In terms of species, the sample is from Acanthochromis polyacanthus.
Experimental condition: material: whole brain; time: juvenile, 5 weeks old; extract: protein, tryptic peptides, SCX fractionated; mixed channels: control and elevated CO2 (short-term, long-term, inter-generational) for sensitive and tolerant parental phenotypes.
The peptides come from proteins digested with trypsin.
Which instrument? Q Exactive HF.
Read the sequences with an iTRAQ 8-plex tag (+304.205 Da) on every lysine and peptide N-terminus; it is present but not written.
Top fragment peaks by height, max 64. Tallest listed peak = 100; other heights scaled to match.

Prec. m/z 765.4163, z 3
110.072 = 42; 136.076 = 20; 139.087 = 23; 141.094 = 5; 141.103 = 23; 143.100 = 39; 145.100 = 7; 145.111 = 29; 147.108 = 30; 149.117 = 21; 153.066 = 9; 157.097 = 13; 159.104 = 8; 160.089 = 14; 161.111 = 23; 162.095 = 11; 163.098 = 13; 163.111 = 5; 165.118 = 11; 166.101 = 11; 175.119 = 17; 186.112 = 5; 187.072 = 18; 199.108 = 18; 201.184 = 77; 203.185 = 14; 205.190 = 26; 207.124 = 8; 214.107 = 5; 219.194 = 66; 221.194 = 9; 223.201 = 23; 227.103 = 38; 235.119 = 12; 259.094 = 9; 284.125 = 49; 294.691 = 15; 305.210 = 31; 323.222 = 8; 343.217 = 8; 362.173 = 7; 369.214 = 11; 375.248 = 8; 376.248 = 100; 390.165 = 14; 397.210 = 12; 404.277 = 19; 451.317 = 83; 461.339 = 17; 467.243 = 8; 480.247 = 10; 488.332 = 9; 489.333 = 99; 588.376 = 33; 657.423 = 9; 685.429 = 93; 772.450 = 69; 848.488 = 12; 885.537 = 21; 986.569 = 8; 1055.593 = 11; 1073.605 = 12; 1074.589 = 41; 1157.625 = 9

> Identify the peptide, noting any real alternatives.
1) ALPADITSM[Oxidation]PEYPHK [confident]

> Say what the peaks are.
H immonium 110.07; Y immonium 136.08; internal-AD 187.07; internal-PE-CO 199.11; internal-PH-CO 207.12; internal-PE 227.10; internal-PH 235.12; internal-PAD 284.13; y2^2+ 294.69; whole tag 305.21; y3^2+ 343.22; b1 376.25; internal-PEY 390.17; internal-LPAD 397.21; y1 451.32; a2 461.34; b2 489.33; y2 588.38; b4 657.42; y3 685.43; b5 772.45; y4 848.49; b6 885.54; b7 986.57; b8-H2O 1055.59; b8 1073.61; y6 1074.59; y7-CH4SO 1157.63

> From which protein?
exodeoxyribonuclease III (A0A3Q1GLP6), residues 91 to 105; it is shared, with other genes numbering 1.

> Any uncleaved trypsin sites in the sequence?
None were missed.

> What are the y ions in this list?
y1, y2, y3, y4 and y6.

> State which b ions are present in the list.
b1, b2, b4, b5, b6, b7 and b8.